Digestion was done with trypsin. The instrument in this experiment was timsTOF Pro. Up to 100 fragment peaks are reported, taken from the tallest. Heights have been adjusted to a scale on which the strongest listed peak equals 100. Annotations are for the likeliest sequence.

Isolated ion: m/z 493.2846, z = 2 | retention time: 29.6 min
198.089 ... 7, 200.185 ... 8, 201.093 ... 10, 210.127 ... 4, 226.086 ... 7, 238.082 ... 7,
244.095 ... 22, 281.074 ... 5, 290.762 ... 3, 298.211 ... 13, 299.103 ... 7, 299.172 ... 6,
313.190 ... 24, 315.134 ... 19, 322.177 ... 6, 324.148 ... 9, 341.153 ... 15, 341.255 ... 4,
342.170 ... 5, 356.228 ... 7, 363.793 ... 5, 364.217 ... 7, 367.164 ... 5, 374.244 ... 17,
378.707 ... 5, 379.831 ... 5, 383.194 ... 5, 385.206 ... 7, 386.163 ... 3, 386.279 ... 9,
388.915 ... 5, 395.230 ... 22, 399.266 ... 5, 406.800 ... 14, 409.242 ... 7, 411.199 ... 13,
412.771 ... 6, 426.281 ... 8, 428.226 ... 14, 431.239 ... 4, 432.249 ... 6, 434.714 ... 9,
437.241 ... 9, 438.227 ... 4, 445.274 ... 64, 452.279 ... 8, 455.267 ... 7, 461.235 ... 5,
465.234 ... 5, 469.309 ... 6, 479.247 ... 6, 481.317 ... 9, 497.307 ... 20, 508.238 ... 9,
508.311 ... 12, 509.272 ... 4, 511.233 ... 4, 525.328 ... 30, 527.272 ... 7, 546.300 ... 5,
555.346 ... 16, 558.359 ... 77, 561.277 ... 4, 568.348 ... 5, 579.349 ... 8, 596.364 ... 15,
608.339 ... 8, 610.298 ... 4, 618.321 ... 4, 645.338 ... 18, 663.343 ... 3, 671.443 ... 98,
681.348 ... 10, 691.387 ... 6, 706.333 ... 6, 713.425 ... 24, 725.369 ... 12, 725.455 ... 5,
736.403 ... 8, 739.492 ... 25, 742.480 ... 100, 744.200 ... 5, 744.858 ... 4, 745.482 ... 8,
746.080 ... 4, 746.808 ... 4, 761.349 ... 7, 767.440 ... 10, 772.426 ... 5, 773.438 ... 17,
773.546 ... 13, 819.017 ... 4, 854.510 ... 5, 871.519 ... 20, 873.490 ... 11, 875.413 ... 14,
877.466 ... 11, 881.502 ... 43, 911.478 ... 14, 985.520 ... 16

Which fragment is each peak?
y3 +QVK 374.244, y4 +A 445.274, y5 +I 558.359, y6 +L 671.443, y7 +A 742.480, y8 +E 871.519, b2 +NE 244.095, b3 +A 315.134, y3-H2O 356.228, y7-NH3 725.455, y8-NH3 854.510, b2-H2O 226.086, ALI internal 298.211, AQV internal 299.172

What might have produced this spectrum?
NEALIAQVK
Assignment confidence: firm

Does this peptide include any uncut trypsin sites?
There are none.